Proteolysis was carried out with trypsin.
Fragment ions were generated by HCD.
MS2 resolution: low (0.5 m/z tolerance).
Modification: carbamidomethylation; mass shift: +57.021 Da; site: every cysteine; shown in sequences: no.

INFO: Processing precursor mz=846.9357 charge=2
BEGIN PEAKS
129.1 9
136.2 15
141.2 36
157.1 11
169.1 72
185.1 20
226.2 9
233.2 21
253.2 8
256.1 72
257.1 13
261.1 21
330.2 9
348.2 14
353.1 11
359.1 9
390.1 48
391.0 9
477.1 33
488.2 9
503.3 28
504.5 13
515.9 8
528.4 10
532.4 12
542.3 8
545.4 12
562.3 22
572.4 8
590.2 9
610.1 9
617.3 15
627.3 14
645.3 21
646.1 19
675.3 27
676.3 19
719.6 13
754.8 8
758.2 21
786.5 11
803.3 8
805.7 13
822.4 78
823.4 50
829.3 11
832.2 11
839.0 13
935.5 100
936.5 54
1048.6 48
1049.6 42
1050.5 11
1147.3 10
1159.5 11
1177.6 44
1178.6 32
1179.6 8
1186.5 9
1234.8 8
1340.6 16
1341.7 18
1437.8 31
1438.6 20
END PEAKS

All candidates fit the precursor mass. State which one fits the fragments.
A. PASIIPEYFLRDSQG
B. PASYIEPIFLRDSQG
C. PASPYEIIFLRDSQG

C, peptide PASPYEIIFLRDSQG.

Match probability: 99%
Interpreted peaks: 935.5: y8; 822.4: y7; 169.1: b2; 256.1: b3; 936.5: y8 iso1; 823.4: y7 iso1; 1048.6: y9; 1177.6: y10; 141.2: a2; 1178.6: y10 iso1; 1437.8: y12; 675.3: y6; 562.3: y5; 645.3: b6; 1438.6: y12 iso1; 1340.6: y11; 617.3: a6; 136.2: Y immonium; 627.3: b6-H2O; 719.6: y12++; 353.1: b4; 488.2: a5; 515.9: y9-H2O++